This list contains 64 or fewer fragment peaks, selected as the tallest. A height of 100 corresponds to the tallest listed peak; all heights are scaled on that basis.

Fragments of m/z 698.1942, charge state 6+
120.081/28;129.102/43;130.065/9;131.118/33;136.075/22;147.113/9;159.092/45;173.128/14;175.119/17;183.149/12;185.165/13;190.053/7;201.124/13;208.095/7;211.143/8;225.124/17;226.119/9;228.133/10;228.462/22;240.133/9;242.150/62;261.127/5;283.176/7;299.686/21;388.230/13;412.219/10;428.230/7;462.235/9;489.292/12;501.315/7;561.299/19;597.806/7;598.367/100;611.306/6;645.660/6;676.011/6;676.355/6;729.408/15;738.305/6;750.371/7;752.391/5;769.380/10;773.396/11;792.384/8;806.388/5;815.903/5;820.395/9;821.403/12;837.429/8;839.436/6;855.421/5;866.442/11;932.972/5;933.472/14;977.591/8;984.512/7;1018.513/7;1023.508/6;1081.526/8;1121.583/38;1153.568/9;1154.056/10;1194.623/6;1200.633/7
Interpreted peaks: 175.119 y1+ +R, 388.230 y4+ +AAA, 501.315 y5+ +L, 598.367 y6+ +P, 299.686 y6++, 729.408 y7+ +M, 1121.583 y11+, 561.299 y11++, 773.396 y15++, 866.442 y16++ +W, 1153.568 y22++, 769.380 y22+++, 242.150 b2+ +LQ, 428.230 b3+ +W, 839.436 b7+, 225.124 b2-NH3+, 173.128 int(VT-CO), 183.149 int(PI-CO), 201.124 int(VT), 211.143 int(PI), 226.119 int(PQ), 228.133 int(QV), 283.176 int(PGK), 412.219 int(PGKE), 120.081 immonium F, 159.092 immonium W
Plausible peptides: {"LQWPGKEPQVTFPIKEPSCSSLWTSHVPASHMPLAAAR": 0.90}
Molecular formula: C190H291N51O52S2
Theoretical neutral mass: 4183.1136 Da
Error: +1.9 ppm
Share of listed intensity explained: 58%
Bonds covered: 12 of 37
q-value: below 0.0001
Source protein: WD repeat-containing protein 25 (WDR25, Q64LD2)
Location: 96-133
Measured neutral mass: 4183.122 Da

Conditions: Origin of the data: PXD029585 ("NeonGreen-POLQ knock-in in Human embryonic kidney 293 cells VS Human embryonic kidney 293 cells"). The biological source of the sample is Homo sapiens. Experimental condition: strain: HEK-293T; material: nuclear extract; extract: mNeonGreen-Trap immunoprecipitation. The protease used was trypsin. Instrument used: Orbitrap Exploris 480. Fragmentation used: HCD.